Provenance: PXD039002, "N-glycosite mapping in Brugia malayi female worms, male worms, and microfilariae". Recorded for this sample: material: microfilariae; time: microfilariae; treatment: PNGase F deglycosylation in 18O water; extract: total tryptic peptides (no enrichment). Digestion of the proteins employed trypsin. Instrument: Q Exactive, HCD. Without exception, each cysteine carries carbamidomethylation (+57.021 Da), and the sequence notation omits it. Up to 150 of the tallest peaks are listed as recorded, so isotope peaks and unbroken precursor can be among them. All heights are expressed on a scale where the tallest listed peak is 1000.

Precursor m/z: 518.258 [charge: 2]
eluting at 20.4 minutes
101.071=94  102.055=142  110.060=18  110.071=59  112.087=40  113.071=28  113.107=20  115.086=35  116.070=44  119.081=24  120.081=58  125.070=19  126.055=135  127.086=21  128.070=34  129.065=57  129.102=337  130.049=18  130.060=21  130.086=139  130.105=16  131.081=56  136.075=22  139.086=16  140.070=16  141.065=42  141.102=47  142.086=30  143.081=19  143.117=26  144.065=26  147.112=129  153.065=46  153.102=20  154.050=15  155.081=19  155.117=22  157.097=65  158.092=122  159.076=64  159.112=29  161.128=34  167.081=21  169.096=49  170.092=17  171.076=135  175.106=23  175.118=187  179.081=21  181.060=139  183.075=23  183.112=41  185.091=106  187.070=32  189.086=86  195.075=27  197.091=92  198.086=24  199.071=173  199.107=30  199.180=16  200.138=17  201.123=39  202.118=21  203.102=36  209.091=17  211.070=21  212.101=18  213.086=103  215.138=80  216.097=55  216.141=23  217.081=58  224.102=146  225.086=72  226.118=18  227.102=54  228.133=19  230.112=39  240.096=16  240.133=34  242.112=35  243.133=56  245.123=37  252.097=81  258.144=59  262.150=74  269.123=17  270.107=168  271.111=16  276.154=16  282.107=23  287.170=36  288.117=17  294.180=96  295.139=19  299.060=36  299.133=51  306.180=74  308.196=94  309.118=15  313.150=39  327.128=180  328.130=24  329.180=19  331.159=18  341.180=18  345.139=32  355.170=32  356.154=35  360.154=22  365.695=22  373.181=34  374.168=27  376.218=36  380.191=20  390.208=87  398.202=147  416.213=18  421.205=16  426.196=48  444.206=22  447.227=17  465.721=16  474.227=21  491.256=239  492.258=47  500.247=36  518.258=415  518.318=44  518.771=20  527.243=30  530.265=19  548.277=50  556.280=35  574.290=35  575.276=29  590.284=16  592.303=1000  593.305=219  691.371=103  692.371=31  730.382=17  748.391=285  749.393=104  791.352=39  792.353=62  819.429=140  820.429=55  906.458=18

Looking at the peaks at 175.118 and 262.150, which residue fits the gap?
gap=87.032; residue=serine (S); residue mass=87.032

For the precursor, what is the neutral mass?
1034.501 Da [(m/z − 1.00728) × 2].

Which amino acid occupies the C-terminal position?
That is arginine (R).

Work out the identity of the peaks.
175.12 is y1 +R, 262.15 is y2 +S, 390.21 is y3 +Q, 491.26 is y4 +T, 592.30 is y5 +T, 691.37 is y6 +V, 748.39 is y7 +G, 819.43 is y8 +A, 906.46 is y9 +S, 217.08 is b2 +ES, 288.12 is b3 +A, 345.14 is b4 +G, 444.21 is b5 +V, 158.09 is y1-NH3, 245.12 is y2-NH3, 373.18 is y3-NH3, 474.23 is y4-NH3, 574.29 is y5-H2O, 575.28 is y5-NH3, 730.38 is y7-H2O, 365.70 is y7-H2O^2+, 199.07 is b2-H2O, 270.11 is b3-H2O, 327.13 is b4-H2O, 426.20 is b5-H2O, 527.24 is b6-H2O, 102.06 is a1, 189.09 is a2, 416.21 is a5, 518.26 is prec^2+, 129.07 is internal-AG, 129.10 is internal-GV-CO, 131.08 is internal-SA-CO, 141.07 is internal-SA-H2O, 157.10 is internal-GV, 159.08 is internal-SA, 175.11 is internal-TT-CO, 183.11 is internal-VT-H2O, 185.09 is internal-TT-H2O, 198.09 is internal-QS-H2O, 201.12 is internal-VT, 202.12 is internal-TQ-CO, 203.10 is internal-TT, 212.10 is internal-TQ-H2O, 216.10 is internal-QS, 228.13 is internal-AGV, 230.11 is internal-TQ, 240.13 is internal-GVT-H2O, 258.14 is internal-GVT, 313.15 is internal-TTQ-H2O, 329.18 is internal-AGVT, 331.16 is internal-TTQ, 101.07 is imm(Q), 112.09 is imm(R-NH3), 271.11 is b3-H2O isotope, 328.13 is b4-H2O isotope, 492.26 is y4 isotope, 593.31 is y5 isotope, 692.37 is y6 isotope, 749.39 is y7 isotope, 820.43 is y8 isotope

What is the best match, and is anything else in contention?
ESAGVTTQSR
ID confidence: near certain

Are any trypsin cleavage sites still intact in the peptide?
No, none.

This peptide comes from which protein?
Fatty acid synthase (Bm2014, A0A4E9F532), residues 673 to 682.